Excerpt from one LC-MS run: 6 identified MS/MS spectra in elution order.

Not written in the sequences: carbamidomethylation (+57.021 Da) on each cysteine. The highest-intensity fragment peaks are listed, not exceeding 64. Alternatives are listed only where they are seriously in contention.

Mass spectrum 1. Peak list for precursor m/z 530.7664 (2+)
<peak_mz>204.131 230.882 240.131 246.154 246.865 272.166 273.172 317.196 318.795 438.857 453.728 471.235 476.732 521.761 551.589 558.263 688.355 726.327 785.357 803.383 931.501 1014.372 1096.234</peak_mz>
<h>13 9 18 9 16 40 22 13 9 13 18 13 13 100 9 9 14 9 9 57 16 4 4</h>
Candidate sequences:
* EKDEELAAR	almost certain, 99%
Elemental formula: C43H73N13O18
Calculated mass: 1059.5197 Da
Mass error: -1.3 ppm
Bonds covered: 4 of 8
Precursor neutral mass: 1059.518 Da
Order taken from the database: E1-K2, E4-L6, A8-R9
Fragment assignments: 240.131 -> b2-18, 246.154 -> y2, 317.196 -> y3, 521.761 -> prec-18^2, 688.355 -> y6, 726.327 -> b6-18, 785.357 -> y7-18, 803.383 -> y7

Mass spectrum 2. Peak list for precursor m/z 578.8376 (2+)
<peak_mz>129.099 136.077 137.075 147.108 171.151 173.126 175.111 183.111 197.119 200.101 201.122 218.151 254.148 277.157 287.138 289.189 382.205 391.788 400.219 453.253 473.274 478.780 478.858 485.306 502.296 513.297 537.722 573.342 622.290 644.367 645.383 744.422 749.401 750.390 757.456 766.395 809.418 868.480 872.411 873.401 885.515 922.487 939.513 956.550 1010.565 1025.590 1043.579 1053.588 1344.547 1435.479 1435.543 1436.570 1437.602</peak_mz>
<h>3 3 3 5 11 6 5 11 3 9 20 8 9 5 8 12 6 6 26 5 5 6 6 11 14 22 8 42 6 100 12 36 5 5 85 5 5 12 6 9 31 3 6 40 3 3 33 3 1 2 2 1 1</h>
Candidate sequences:
* ISAQIAANVAAK	almost certain, 99%
Elemental formula: C50H89N15O16
Calculated mass: 1155.6612 Da
Mass error: -0.5 ppm
Bonds covered: 10 of 11
Precursor neutral mass: 1155.661 Da
Order taken from the database: N8-V9
Fragment assignments: 173.126 -> a2, 183.111 -> b2-18, 200.101 -> internal-AQ, 201.122 -> b2, 218.151 -> y2, 254.148 -> b3-18, 289.189 -> y3, 382.205 -> b4-18, 400.219 -> b4, 478.780 -> y10^2, 485.306 -> a5, 502.296 -> y5, 513.297 -> b5, 573.342 -> y6, 644.367 -> y7, 757.456 -> y8, 868.480 -> b9, 885.515 -> y9, 922.487 -> b10-17, 939.513 -> b10, 956.550 -> y10, 1010.565 -> b11, 1025.590 -> y11-18, 1043.579 -> y11

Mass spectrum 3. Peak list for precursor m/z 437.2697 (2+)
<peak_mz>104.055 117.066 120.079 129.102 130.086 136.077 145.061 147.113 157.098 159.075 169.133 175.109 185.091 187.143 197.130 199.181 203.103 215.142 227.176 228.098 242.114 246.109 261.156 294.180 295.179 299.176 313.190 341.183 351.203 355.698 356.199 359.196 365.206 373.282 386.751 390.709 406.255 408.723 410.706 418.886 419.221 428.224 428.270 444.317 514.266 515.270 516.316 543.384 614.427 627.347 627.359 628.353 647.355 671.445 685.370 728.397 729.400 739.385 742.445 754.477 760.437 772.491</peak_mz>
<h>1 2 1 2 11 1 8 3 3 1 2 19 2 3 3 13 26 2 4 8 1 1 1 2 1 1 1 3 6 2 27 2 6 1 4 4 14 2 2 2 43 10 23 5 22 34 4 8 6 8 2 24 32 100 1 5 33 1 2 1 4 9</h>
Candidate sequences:
* TTGAVALLK	highly likely, 90%
Elemental formula: C39H72N10O12
Calculated mass: 872.5331 Da
Mass error: -9.5 ppm
Bonds covered: 7 of 8
Precursor neutral mass: 872.525 Da
Order taken from the database: none
Fragment assignments: 129.102 -> y1-18, 130.086 -> y1-17, 147.113 -> y1, 175.109 -> a2, 185.091 -> b2-18, 203.103 -> b2, 242.114 -> b3-18, 373.282 -> y3, 386.751 -> y8^2, 428.270 -> prec-18^2, 444.317 -> y4, 543.384 -> y5, 614.427 -> y6, 671.445 -> y7, 754.477 -> y8-18, 772.491 -> y8
Probably co-isolated: GSTLYGFK (2+, m/z 436.73): 145.061 -> b2, 246.109 -> b3, 294.180 -> y2, 351.203 -> y3, 514.266 -> y4, 627.347 -> y5, 728.397 -> y6

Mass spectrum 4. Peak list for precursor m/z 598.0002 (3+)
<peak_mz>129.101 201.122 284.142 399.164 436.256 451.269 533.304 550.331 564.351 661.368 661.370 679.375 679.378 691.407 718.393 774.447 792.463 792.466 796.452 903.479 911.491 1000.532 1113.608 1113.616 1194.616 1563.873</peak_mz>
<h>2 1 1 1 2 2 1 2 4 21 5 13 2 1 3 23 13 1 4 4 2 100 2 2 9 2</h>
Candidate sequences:
* EVKPPQIPEDLNTAIK	highly likely, 90%
Elemental formula: C80H134N20O26
Calculated mass: 1790.9778 Da
Mass error: +0.5 ppm
Bonds covered: 5 of 15
Precursor neutral mass: 1790.979 Da
Order taken from the database: E1-V2, P4-Q6, E9-K16
Fragment assignments: 129.101 -> y1-18, 201.122 -> a2, 436.256 -> b4-18, 451.269 -> internal-KPPQ, 533.304 -> b5-18, 661.368 -> b6-18, 679.378 -> b6, 718.393 -> y13^2, 792.463 -> b7, 903.479 -> y8, 1000.532 -> y9, 1113.616 -> y10, 1563.873 -> y14

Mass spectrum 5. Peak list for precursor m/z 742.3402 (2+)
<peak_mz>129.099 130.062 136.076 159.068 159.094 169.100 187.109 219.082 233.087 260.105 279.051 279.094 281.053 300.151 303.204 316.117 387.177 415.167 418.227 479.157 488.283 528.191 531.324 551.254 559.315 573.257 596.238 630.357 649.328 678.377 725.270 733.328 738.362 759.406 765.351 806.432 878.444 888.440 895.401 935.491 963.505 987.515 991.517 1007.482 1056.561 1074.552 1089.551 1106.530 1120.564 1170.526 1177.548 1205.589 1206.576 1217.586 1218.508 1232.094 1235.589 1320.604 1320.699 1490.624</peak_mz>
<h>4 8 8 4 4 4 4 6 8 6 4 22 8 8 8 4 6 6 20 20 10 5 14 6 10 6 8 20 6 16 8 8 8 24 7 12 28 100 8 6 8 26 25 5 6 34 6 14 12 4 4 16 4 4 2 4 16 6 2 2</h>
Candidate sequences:
* YDMSVEEAAELAR	almost certain, 99%
Elemental formula: C62H98N16O24S
Calculated mass: 1482.6661 Da
Mass error: -0.1 ppm
Bonds covered: 9 of 12
Precursor neutral mass: 1482.666 Da
Order taken from the database: E10-R13
Fragment assignments: 136.076 -> imm Y, 187.109 -> internal-SV, 219.082 -> internal-MS, 279.094 -> b2, 479.157 -> b4-18, 488.283 -> y4, 559.315 -> y5, 596.238 -> b5, 630.357 -> y6, 725.270 -> b6, 733.328 -> prec-18^2, 759.406 -> y7, 888.440 -> y8, 987.515 -> y9, 1074.552 -> y10, 1205.589 -> y11, 1320.604 -> y12

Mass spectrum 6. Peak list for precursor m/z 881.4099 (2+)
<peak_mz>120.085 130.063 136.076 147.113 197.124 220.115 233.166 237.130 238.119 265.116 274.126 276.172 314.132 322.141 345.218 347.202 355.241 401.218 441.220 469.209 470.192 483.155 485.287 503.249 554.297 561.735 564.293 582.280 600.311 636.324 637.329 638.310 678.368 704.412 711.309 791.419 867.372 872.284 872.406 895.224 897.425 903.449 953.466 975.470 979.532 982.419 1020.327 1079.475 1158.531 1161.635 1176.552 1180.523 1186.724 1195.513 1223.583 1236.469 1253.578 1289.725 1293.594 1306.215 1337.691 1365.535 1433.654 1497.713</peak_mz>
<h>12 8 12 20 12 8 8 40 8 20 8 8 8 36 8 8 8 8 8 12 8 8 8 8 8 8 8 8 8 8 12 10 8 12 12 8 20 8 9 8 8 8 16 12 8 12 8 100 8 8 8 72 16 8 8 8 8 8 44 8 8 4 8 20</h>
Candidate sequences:
* TYGFLTPDFWEETR	highly likely, 90%
Elemental formula: C83H112N18O25
Calculated mass: 1760.8046 Da
Mass error: +0.4 ppm
Bonds covered: 6 of 13
Precursor neutral mass: 1760.805 Da
Order taken from the database: T1-Y2, D8-R14
Fragment assignments: 136.076 -> imm Y, 265.116 -> b2, 314.132 -> internal-TPD, 322.141 -> b3, 469.209 -> b4, 564.293 -> b5-18, 638.310 -> y10-18^2, 872.406 -> prec-18^2, 982.419 -> y7, 1079.475 -> y8, 1180.523 -> y9, 1293.594 -> y10, 1497.713 -> y12

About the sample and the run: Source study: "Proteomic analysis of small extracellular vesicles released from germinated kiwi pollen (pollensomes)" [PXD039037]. Source species: Actinidia chinensis. Recorded for this sample: material: extracellular vesicles from pollen; treatment: germinated pollen; medium: germination medium (10% sucrose, boric acid, calcium nitrate). The digestion used trypsin. Note that the instrument was TripleTOF 6600.